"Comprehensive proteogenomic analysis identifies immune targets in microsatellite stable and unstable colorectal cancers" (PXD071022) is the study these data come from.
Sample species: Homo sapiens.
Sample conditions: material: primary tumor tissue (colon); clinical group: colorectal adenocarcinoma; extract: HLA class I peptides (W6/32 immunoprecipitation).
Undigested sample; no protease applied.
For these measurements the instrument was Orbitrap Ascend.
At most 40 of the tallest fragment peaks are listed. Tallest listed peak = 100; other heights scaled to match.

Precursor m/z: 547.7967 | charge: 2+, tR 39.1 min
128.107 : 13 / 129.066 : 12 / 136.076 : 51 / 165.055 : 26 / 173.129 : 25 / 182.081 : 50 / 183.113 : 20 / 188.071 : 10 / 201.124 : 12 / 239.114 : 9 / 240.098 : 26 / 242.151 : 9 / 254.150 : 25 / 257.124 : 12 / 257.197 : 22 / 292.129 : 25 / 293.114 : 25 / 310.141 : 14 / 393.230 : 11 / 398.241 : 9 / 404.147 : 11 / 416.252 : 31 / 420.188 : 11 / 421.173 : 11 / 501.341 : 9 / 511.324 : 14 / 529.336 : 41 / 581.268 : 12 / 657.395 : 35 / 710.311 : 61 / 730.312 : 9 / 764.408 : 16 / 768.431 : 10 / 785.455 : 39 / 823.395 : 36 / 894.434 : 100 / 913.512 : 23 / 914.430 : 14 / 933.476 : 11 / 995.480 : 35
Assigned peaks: y1 (182.081), y2 (310.141), b4 (416.252), b5 (529.336), b6 (657.395), b7 (785.455), b7^2 (393.230), b8 (913.512), y2-H2O (292.129), y2-NH3 (293.114), y3-H2O (420.188), y3-NH3 (421.173), b4-H2O (398.241), b5-H2O (511.324), b7-NH3 (768.431), a5 (501.341), imm. Y (136.076)
Best hit: KSTVLQQQY, 0.99
Mods: none
Share of listed intensity explained: 44%
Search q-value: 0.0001
Protein's organism: Homo sapiens
Looks chimeric with: VTAIEDRQY (2+), giving b2 (201.124), y4 (581.268), y5 (710.311), y6 (823.395), y7 (894.434), y8 (995.480)